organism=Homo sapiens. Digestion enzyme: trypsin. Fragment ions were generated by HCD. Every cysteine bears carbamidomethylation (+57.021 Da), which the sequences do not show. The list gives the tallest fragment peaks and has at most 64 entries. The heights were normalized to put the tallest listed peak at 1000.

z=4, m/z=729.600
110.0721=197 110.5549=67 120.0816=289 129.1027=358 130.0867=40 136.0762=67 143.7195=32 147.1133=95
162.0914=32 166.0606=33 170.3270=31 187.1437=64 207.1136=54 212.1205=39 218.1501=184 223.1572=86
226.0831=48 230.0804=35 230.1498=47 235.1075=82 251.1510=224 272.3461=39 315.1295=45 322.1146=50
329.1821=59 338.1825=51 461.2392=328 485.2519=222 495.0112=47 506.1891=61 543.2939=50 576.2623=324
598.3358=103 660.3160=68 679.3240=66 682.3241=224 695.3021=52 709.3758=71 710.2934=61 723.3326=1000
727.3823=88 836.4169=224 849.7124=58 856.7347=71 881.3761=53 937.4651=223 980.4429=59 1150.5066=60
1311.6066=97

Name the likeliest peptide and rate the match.
FSIHIETKYEDNKGSNDTIFDNEAK
Posterior probability: 0.99

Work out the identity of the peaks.
110.07 (H immonium), 120.08 (F immonium), 129.10 (y1-H2O), 130.09 (y1-NH3), 136.08 (Y immonium), 147.11 (y1), 207.11 (a2), 218.15 (y2), 223.16 (internal IH-CO), 230.15 (internal TK), 235.11 (b2), 251.15 (internal IH), 315.13 (internal NEA), 329.18 (y3-H2O), 338.18 (internal SIH), 461.24 (y4), 485.25 (b4), 506.19 (internal FDNE), 576.26 (y5), 598.34 (b5), 660.32 (b17 3+), 682.32 (b11 2+), 709.38 (b6-H2O), 723.33 (y6), 727.38 (b6), 836.42 (y7), 856.73 (y22 3+), 937.47 (y8), 980.44 (y17 2+)